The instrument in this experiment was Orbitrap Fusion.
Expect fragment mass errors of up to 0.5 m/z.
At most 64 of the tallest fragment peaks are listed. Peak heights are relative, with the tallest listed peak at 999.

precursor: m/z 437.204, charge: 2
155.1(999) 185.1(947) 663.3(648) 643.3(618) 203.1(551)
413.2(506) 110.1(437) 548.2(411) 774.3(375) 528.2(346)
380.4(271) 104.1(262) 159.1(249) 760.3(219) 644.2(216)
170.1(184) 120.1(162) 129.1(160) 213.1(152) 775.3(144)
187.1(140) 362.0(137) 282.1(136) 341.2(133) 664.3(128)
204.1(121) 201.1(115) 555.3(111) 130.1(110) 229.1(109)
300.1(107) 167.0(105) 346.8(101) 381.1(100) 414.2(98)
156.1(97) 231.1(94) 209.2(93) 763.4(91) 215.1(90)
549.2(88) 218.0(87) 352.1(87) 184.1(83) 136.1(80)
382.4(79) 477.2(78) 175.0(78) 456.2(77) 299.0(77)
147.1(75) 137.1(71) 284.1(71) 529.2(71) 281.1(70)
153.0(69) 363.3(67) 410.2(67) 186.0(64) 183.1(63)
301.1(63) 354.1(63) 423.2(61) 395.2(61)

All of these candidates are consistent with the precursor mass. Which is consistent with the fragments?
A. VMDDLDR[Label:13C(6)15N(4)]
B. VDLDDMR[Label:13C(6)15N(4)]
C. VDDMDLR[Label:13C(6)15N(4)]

Candidate A.

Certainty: very strong
Peaks accounted for: y1+ at 185.1; y2+ at 300.1; y3+ at 413.2; y4+ at 528.2; y5+ at 643.3; y6+ at 774.3; b2+ at 231.1; y2-H2O+ at 282.1; y3-H2O+ at 395.2; b2-H2O+ at 213.1; a2+ at 203.1; imm. M at 104.1; y3+ isotope at 414.2; y4+ isotope at 529.2; y5+ isotope at 644.2; y6+ isotope at 775.3